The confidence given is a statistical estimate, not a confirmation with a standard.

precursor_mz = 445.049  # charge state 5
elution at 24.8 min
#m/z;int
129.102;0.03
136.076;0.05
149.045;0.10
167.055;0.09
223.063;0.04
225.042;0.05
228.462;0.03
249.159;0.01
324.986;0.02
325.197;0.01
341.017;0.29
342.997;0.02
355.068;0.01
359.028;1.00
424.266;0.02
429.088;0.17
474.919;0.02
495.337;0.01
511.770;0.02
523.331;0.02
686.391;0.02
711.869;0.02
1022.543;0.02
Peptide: RPAVVYIGSAGKPHERVEQK
Probability correct: 0.90
Mods: none
Monoisotopic mass: 2220.2127 Da
Matched intensity: 12%
Bonds covered: 6 of 19
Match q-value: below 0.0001
Protein match: Probable ATP-dependent RNA helicase DDX23 (DDX23, Q9BUQ8)
Location: 623-642
Assignments: 129.102 -> y1-H2O, 136.076 -> immonium Y, 325.197 -> b3, 424.266 -> b4, 474.919 -> y13 3+, 495.337 -> a5, 511.770 -> y8 2+, 523.331 -> b5, 686.391 -> b6, 711.869 -> y13 2+, 1022.543 -> y8

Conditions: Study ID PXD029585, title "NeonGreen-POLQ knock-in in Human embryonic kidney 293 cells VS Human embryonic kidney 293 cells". Source organism: Homo sapiens. Sample conditions: strain: HEK-293T; material: nuclear extract; extract: mNeonGreen-Trap immunoprecipitation. The proteins were cleaved with trypsin. How were the spectra acquired? On Orbitrap Exploris 480, using HCD.